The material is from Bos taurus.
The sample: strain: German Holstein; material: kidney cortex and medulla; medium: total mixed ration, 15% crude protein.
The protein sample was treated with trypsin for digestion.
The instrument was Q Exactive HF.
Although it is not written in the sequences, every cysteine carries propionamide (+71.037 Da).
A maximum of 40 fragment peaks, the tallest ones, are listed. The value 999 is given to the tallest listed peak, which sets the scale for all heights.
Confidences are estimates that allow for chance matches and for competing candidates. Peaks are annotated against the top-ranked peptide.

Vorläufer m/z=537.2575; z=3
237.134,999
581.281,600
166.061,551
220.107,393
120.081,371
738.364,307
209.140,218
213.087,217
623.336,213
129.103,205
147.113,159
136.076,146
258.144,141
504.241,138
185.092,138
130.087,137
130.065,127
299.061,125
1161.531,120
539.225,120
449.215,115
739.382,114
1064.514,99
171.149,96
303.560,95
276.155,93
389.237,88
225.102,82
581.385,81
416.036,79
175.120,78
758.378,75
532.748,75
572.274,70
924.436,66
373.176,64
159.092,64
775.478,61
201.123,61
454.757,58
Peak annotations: 147.113 = y1, 276.155 = y2, 389.237 = y3, 623.336 = y5, 738.364 = y6, 924.436 = y7, 504.241 = y8 2+, 1064.514 = y9, 532.748 = y9 2+, 581.281 = y10 2+, 237.134 = b2, 449.215 = b4, 129.103 = y1-H2O, 130.087 = y1-NH3, 258.144 = y2-H2O, 572.274 = y10-H2O 2+, 209.140 = a2, 185.092 = internal-PD-CO, 213.087 = internal-PD, 539.225 = internal-PGT[-18.0106]WD, 120.081 = Imm-F, 159.092 = Imm-W
Best match: VHPDPGT[-18.0106]WDSFLEK
Estimated confidence: 0.85
Modified residues: dehydration on T7
Calculated monoisotopic mass: 1608.7573 Da
Explained intensity: 66%
Backbone bonds with an ion: 10 of 13
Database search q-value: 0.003
Protein match: Sulfotransferase 1A1 (SULT1A1, P50227)
Observed mass: 1608.751 Da
Order not fixed by the main ion series: V1-H2, P3-D4, S10-F11